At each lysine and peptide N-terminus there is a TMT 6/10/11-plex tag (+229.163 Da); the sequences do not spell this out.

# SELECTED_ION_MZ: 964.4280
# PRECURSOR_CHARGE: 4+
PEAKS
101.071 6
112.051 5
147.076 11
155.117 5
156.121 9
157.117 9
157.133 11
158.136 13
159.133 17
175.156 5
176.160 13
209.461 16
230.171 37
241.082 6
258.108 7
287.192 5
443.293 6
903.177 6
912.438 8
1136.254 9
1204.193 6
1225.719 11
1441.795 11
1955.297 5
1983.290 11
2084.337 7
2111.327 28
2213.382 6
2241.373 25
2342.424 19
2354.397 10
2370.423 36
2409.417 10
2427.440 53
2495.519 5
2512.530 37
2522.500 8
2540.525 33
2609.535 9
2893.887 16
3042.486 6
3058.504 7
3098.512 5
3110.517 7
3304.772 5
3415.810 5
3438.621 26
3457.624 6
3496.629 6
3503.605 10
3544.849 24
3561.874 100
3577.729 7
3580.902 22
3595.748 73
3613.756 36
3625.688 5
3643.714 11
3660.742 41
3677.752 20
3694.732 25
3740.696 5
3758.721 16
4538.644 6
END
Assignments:
m/z 1225.719: y6
m/z 1441.795: y8 +TD
m/z 287.192: b1 +G
m/z 101.071: imm Q
m/z 230.171: cleaved tag
Proposed peptides:
#1 GLM(ox)AGGRPEGQY(ph)S(ph)EDEDTDTDEYKEAK (30%)
#2 GLM(ox)AGGRPEGQYS(ph)EDEDT(ph)DTDEYKEAK (15%)
#3 GLM(ox)AGGRPEGQY(ph)SEDEDT(ph)DTDEYKEAK (15%)
The peaks do not settle the modification site.

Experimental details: The sample is from Homo sapiens. The sample: strain: SPC2 induced pluripotent stem cell line; material: iPSC-derived alveolar epithelial type 2 cells; time: day 113 of differentiation; medium: CK+DCI medium, 3D Matrigel alveolospheres. The peptides result from digestion with trypsin. Analysis was carried out on Q Exactive HF-X. The software merged each recognised isotope cluster into one peak at charge 1.